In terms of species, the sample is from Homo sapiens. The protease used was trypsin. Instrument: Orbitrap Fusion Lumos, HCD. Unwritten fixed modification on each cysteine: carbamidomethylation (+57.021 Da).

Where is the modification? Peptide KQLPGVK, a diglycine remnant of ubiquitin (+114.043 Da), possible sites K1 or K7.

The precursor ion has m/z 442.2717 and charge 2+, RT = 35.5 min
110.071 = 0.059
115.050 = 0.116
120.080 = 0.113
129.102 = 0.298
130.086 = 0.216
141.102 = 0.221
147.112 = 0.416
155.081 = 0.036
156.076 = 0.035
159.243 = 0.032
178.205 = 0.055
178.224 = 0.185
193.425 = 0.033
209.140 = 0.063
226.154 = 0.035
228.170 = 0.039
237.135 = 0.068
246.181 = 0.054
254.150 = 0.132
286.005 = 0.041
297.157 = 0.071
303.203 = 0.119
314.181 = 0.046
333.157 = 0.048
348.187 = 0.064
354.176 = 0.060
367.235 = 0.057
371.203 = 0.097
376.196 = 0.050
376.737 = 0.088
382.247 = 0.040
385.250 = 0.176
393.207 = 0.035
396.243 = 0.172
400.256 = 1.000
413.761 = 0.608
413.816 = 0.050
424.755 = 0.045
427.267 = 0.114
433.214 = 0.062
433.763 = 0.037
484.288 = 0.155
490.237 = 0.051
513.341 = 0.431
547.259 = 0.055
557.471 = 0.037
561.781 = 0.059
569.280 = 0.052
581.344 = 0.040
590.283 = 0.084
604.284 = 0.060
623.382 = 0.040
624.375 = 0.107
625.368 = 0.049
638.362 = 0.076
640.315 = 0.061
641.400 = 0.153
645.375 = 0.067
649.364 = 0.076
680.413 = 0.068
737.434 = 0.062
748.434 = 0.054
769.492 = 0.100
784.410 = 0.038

K1, not K7, is consistent with y_1 at 147.112, y_4 at 400.256 and y_5 at 513.341. K1 bears the modification, and the peptide is K(gg)QLPGVK.

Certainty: 0.99
Matched peaks:
  400.26 y_4
  513.34 y_5
  147.11 y_1
  129.10 y_1-H2O
  130.09 y_1-NH3
  484.29 b_3
  641.40 y_6
  254.15 internal PGV
  303.20 y_3
  624.38 y_6-NH3
  371.20 b_2
  638.36 b_5
  737.43 b_6
  354.18 b_2-NH3
  367.24 internal LPGV
  246.18 y_2
  382.25 y_4-H2O
  581.34 b_4
  228.17 y_2-H2O
  433.76 parent-NH3++
  155.08 internal PG